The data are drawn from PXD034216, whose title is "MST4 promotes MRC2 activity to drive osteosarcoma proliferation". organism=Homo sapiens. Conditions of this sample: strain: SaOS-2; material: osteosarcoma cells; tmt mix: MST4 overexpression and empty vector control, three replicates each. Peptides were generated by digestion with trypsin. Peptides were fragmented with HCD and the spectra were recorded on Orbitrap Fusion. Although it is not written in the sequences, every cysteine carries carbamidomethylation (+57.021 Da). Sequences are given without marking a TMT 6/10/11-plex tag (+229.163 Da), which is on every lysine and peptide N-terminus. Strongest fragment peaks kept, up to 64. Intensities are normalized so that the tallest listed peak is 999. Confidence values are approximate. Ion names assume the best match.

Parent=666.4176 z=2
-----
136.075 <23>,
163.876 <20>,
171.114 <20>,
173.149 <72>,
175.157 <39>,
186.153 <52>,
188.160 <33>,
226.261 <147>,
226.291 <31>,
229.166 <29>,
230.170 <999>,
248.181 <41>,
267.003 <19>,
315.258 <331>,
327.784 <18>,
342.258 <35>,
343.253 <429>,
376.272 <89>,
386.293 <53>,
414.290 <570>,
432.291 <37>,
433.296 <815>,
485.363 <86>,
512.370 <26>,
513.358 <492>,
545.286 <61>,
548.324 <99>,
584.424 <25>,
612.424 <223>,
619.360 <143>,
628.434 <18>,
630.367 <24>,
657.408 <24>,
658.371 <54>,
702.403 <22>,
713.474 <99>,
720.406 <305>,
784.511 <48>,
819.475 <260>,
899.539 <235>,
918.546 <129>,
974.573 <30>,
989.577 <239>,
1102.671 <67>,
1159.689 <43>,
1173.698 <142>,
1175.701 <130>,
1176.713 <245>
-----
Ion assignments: y1 +K (376.272) | y2 +G (433.296) | y3 +D (548.324) | y4 +A (619.360) | y5 +T (720.406) | y6 +V (819.475) | y7 +V (918.546) | y8 +A (989.577) | b1 +I (343.253) | b2 +A (414.290) | b3 +V (513.358) | b4 +V (612.424) | b5 +T (713.474) | b6 +A (784.511) | b7 +D (899.539) | y5-18 (702.403) | a1 (315.258) | a2 (386.293) | a3 (485.363) | precursor-18^2 (657.408) | int(AV) (171.114) | intact tag (230.170)
Best hit: IAVVTADGK
Reliability: firm, 99%
Other contenders: none in contention
Modifications: only the fixed ones | Elemental formula: C54[13C]8H108N12[15N]2O17 | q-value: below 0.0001 | Organism: Homo sapiens | Measured neutral mass: 1330.821 Da | Order not shown by the fragments: none